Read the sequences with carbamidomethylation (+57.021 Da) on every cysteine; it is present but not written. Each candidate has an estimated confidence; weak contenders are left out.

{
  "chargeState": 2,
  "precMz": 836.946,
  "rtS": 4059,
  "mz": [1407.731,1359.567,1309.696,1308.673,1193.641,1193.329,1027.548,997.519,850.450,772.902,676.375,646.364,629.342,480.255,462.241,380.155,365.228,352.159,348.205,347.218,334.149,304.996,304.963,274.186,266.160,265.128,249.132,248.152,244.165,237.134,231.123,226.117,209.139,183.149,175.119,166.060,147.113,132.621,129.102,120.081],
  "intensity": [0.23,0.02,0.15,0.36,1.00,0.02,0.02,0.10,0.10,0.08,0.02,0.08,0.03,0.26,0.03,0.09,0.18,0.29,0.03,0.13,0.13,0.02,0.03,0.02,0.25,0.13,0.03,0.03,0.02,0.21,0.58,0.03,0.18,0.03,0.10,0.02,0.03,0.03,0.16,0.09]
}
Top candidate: KHVDPVFGFPQFVR
Confidence in the match: high, 99%
Modified residues: none
Matched intensity: 72%
Cleavages seen: 9 of 13
Neutral mass: 1671.877 Da
Annotated peaks:
* 1193.641 = y10
* 1308.673 = y11
* 352.159 = internal-HVD
* 480.255 = b4
* 266.160 = b2
* 1407.731 = y12
* 237.134 = internal-HV
* 209.139 = internal-HV-CO
* 365.228 = b3
* 347.218 = b3-H2O
* 175.119 = y1
* 997.519 = y8
* 850.450 = y7
* 120.081 = F immonium
* 646.364 = y5
* 772.902 = y13^2
* 249.132 = b2-NH3
* 629.342 = y5-NH3
* 248.152 = b2-H2O
* 348.205 = b3-NH3
* 462.241 = b4-H2O
* 226.117 = internal-PQ
* 676.375 = b6
* 274.186 = y2

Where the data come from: Sample species: Mus musculus. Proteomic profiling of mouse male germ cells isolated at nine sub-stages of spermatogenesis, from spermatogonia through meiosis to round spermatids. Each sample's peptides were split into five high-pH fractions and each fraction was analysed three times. The sample: material: male germ cells; fraction: fraction 5. enzyme=trypsin. MS instrument: Q Exactive HF | fragmentation: HCD.